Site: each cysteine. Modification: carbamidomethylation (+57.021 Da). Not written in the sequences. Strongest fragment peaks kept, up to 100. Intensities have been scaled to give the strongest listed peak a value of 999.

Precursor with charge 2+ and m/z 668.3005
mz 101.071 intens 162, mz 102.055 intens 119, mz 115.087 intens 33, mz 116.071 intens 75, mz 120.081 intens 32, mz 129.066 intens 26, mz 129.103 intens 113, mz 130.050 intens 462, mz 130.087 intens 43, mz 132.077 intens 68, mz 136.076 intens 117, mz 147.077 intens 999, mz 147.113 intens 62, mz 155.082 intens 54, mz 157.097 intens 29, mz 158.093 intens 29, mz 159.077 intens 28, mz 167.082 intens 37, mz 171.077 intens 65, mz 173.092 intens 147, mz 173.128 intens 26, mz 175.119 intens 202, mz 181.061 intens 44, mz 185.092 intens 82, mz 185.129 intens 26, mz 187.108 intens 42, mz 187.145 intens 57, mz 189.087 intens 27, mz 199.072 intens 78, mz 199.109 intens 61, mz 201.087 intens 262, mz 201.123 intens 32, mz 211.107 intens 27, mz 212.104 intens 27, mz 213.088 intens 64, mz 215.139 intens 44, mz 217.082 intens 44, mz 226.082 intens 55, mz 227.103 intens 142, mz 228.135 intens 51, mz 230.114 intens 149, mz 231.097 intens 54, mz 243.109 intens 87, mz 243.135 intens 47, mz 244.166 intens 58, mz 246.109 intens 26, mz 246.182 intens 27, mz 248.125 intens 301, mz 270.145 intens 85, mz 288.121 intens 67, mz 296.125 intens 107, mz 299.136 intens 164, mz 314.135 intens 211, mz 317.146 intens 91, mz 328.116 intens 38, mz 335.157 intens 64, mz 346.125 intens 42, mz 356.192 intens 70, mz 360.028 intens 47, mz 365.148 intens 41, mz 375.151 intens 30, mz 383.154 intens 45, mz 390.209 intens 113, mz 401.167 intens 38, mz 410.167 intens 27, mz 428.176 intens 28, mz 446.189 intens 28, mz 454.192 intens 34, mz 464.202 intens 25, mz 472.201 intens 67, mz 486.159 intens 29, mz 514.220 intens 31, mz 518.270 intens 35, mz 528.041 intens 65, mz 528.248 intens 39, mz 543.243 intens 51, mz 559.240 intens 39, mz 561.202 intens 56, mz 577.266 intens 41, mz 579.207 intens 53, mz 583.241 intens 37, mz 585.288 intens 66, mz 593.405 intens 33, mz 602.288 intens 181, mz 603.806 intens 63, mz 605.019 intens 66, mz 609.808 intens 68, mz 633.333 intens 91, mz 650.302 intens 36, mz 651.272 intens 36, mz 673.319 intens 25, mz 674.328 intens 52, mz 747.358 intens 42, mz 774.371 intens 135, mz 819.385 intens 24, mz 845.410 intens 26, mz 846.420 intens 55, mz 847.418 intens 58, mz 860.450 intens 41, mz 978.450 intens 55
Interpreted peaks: 101.071 (imm. Q) | 102.055 (imm. E) | 129.066 (y1-18) | 130.050 (y1-17) | 147.077 (y1) | 173.092 (a2) | 201.087 (b2) | 230.114 (y2-18) | 231.097 (y2-17) | 246.109 (SSA internal) | 248.125 (y2) | 288.121 (b3) | 296.125 (ESP-18 internal) | 314.135 (ESP internal) | 317.146 (y3-18) | 335.157 (y3) | 375.151 (ESSA internal) | 401.167 (SPES internal) | 446.189 (y4-18) | 464.202 (y4) | 514.220 (b5) | 583.241 (b6-18) | 585.288 (PESSAI internal)
Interpretation: AESPESSAIESTQ 99%
Modified residues: none | Precursor error: +2.0 ppm | Explained intensity: 44% | Bonds covered: 7 of 12 | Protein: Sister chromatid cohesion protein PDS5 homolog B (PDS5B, Q9NTI5) | Position in protein: 1356-1368 | Taxon: Homo sapiens | Observed mass: 1334.586 Da | Order not shown by the fragments: A1-E2, P4-E5, S6-I9

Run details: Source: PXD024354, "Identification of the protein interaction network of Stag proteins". The sample comes from Homo sapiens. The study maps chromatin-bound STAG1 (SA1) interaction partners in HCT116 cells with and without acute auxin-induced RAD21 (cohesin) degradation. SA1 immunoprecipitations from untreated, auxin-treated, control siRNA and SA1 siRNA cells, plus IgG mock pulldowns, were compared by label-free quantification in three biological replicates. Recorded for this sample: strain: HCT116 RAD21-mAID-mClover OsTIR1; material: chromatin-bound protein immunoprecipitate. Digestion of the proteins employed trypsin. MS instrument: Q Exactive. Note that fragments of known charge are reported as if singly charged.